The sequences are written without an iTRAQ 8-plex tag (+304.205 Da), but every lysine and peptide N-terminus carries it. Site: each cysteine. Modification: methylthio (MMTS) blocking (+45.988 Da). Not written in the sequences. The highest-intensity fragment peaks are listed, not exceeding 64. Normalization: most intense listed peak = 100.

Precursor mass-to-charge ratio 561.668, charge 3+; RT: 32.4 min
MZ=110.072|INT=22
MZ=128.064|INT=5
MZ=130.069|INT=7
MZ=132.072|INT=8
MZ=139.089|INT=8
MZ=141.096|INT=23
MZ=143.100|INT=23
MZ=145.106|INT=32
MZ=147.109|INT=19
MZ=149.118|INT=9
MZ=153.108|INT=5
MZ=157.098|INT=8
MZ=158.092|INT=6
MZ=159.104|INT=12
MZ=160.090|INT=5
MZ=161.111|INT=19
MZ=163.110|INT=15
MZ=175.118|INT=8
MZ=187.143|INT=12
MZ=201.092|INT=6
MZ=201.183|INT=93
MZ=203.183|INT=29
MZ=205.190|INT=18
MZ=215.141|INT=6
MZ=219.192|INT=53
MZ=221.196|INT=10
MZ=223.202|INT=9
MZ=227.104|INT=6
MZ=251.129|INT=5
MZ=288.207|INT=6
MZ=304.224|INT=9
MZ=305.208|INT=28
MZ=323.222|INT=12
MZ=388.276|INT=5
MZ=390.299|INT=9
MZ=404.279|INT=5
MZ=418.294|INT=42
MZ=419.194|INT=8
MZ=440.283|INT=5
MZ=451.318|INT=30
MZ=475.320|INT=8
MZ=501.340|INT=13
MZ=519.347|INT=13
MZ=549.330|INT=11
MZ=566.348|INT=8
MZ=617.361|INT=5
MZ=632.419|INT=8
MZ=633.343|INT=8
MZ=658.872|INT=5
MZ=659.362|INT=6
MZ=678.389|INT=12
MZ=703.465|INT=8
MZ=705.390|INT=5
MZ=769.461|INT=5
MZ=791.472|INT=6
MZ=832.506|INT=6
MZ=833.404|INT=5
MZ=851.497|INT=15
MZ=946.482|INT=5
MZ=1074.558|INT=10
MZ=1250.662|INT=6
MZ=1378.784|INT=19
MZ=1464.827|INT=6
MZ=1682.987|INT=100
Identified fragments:
390.299 a1
418.294 b1
451.318 y1
501.340 b2-H2O
519.347 b2
566.348 y2
632.419 b3
633.343 y8 2+
703.465 b4
832.506 b5
851.497 y4
1682.987 prec
Candidate: LTIAEERDK
Probability correct: 99%
Modified residues: only the fixed ones
Monoisotopic mass: 1681.9824 Da
Share of listed intensity explained: 28%
Bond coverage: 7 of 8
Observed mass: 1681.982 Da
Order not shown by the fragments: E6-R7

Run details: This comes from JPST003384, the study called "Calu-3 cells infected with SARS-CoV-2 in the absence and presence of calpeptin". The sample derives from Homo sapiens. Sample conditions: strain: Calu-3; material: cells. Proteins were digested with trypsin. The spectra were recorded on TripleTOF 5600.